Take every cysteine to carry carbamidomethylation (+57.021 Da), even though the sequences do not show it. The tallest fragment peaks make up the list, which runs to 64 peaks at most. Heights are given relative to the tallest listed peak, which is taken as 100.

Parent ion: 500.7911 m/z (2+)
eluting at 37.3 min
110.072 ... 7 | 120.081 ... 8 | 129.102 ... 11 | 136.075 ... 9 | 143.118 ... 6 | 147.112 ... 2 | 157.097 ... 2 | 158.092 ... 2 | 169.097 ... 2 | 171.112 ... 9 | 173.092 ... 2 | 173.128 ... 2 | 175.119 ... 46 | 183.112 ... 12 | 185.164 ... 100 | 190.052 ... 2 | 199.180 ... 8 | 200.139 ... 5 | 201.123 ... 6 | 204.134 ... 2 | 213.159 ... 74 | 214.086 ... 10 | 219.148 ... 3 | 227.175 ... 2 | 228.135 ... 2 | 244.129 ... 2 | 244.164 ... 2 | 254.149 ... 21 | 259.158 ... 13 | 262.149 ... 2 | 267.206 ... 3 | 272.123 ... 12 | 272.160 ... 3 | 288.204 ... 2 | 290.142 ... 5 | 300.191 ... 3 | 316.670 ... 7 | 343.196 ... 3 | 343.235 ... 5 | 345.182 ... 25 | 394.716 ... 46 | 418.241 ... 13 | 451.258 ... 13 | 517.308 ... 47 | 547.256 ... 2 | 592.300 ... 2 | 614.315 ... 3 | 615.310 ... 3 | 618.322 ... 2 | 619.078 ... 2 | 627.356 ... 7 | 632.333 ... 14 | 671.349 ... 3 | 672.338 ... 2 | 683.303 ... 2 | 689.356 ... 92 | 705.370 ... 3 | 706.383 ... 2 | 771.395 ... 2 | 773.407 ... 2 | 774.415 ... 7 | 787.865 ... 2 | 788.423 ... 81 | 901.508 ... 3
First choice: VLVGDVKDR (prob. 99%)
Molecular formula: C43H77N13O14 | Theoretical neutral mass: 999.5713 Da | Error: -3.6 ppm | Bonds covered: 8 of 8 | Observed mass: 999.568 Da
Fragment assignments: internal VG-CO (129.102), internal VG (157.097), y1-NH3 (158.092), y1 (175.119), a2 (185.164), b2 (213.159), internal KD (244.129), y4++ (259.158), internal VGD (272.123), y2 (290.142), y5++ (316.670), internal DVK (343.196), y6++ (345.182), y7++ (394.716), y3 (418.241), y8++ (451.258), y4 (517.308), y5-NH3 (615.310), y5 (632.333), y6-H2O (671.349), y6 (689.356), y7-NH3 (771.395), y7 (788.423), y8 (901.508)

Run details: The biological material was derived from Homo sapiens. Peptide fragmentation: HCD.